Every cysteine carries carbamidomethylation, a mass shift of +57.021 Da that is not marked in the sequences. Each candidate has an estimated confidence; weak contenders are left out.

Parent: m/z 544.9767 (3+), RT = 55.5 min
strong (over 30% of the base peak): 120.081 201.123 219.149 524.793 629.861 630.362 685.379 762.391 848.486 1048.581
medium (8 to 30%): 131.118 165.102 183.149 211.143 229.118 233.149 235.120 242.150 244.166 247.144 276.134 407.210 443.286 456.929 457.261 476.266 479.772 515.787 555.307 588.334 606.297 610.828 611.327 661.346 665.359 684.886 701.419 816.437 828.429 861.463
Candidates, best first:
1. VFQPLPHENKPLTL: 90%
Modifications: none
Monoisotopic mass: 1631.9035 Da
Intensity explained: 65%
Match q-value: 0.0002
Protein match: Cystatin-B (Cstb, Q62426)
Protein positions: 69-82
Taxon: Mus musculus
Neutral mass: 1631.908 Da
Specificity: one end was not made by the enzyme
Matched peaks: imm F 120.081 | PL-28 internal 183.149 | PL internal 211.143 | a2 219.149 | y2 233.149 | PH internal 235.120 | b2 247.144 | FQ internal 276.134 | y4 443.286 | y8^2 476.266 | y9-18^2 515.787 | y9^2 524.793 | PHENK internal 606.297 | y11^2 629.861 | y11^2 iso1 630.362 | b6-17 665.359 | y12-18^2 684.886 | y12-17^2 685.379 | y9 1048.581

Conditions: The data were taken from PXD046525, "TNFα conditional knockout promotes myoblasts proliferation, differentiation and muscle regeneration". The material is from Mus musculus. The sample: material: primary myoblasts; genotype: floxed control (Tnf flox); time: 2 days differentiation; extract: cytoplasmic protein fraction. The digest was prepared with trypsin. Acquisition details: instrument Orbitrap Exploris 480, fragmentation HCD.